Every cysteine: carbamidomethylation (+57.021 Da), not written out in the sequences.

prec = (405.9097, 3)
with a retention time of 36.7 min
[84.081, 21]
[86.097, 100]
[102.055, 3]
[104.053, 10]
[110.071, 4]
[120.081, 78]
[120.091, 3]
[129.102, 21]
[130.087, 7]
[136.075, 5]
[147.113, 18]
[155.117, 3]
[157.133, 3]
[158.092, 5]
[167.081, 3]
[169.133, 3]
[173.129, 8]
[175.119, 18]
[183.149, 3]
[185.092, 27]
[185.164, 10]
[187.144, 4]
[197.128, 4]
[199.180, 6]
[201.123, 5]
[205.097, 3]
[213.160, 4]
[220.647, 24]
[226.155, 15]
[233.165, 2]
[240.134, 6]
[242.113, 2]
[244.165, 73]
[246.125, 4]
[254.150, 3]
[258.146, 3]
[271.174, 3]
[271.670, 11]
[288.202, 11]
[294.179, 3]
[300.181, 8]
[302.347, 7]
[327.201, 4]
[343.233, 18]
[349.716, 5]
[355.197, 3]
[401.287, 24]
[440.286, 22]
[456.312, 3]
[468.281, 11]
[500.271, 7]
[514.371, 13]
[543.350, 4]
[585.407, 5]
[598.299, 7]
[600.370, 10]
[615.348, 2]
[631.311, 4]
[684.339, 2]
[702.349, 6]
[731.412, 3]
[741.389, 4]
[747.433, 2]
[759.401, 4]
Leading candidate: KLEEMAIIIR
Reliability: confident
Formula: C54H98N14O15S
Calculated mass: 1214.7057 Da
Bonds covered: 6 of 9
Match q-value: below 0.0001
Protein's organism: Giardia duodenalis
Stretches of unproven order: K1-E4
Identified fragments: 84.081 imm(K-NH3), 86.097 imm(L/I), 102.055 imm(E), 104.053 imm(M), 158.092 y1-NH3, 175.119 y1, 271.174 y2-NH3, 288.202 y2, 343.233 a3, 401.287 y3, 500.271 b4, 514.371 y4, 585.407 y5, 631.311 b5, 684.339 b6-H2O, 702.349 b6

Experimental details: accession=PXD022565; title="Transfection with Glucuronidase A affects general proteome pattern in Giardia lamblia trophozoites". Material from Giardia duodenalis assemblage B was analysed. Trophozoite pellets lysed in 8 M urea, reduced, alkylated, acetone precipitated, trypsin digested; 500 ng injected in triplicate on EASY-nLC 1000 C18 60 min gradient, Q Exactive HF, top-15 data-dependent acquisition. Recorded for this sample: strain: WBC6; material: trophozoites; genotype: wild type (untransfected); medium: modified TYI-S-33. Cleavage enzyme: trypsin. Precursors were fragmented using HCD; instrument: Q Exactive HF.